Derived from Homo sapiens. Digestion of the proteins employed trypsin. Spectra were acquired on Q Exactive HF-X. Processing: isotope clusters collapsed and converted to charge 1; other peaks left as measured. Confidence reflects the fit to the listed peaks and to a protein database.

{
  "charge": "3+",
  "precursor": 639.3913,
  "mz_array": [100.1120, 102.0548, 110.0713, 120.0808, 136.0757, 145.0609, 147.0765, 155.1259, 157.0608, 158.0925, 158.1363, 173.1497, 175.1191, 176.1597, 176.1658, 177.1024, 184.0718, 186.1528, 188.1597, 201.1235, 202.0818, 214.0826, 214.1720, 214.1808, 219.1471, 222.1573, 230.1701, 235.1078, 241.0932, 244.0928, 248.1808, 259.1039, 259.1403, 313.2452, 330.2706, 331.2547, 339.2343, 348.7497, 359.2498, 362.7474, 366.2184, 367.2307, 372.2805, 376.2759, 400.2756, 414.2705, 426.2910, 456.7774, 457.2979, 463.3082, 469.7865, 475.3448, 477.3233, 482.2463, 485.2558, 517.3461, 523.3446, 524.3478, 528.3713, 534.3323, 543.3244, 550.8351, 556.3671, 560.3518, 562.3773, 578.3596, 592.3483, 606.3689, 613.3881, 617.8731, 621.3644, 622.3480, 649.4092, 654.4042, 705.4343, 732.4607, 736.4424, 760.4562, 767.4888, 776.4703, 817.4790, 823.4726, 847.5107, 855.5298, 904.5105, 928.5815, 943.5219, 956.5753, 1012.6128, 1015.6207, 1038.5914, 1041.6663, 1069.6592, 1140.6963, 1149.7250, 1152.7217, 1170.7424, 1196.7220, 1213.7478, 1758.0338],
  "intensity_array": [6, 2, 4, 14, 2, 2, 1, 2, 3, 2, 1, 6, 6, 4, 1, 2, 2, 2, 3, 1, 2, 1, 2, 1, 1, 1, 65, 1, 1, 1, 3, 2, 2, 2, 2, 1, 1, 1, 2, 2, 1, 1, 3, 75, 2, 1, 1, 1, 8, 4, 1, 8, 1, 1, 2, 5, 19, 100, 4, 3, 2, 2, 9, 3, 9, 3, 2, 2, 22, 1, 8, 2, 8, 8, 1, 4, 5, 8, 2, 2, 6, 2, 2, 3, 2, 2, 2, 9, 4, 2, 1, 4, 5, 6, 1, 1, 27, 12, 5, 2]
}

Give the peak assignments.
y1	376.2759
y2	463.3082
y3	592.3483
y4	705.4343
y5	776.4703
y6	847.5107
b1	367.2307
b2^2	362.7474
b3	855.5298
b4	956.5753
b5	1069.6592
b6	1140.6963
b7^2	606.3689
y1-NH3	359.2498
b4-H2O^2	469.7865
b8-NH3^2	654.4042
a1	339.2343
a4	928.5815
a5	1041.6663
Imm-E	102.0548
Imm-H	110.0713
intact tag	230.1701

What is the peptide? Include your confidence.
  [TMT6plex]-HK[TMT6plex]MTIAALESK[TMT6plex] (very high)

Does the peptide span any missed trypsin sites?
1 in total, after K2.

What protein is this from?
Myosin-14 (MYH14, Q7Z406), residues 1829 to 1839.

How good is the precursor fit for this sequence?
Theory gives m/z 639.3917; the error is then -0.7 ppm.

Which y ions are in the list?
y1, y2, y3, y4, y5 and y6.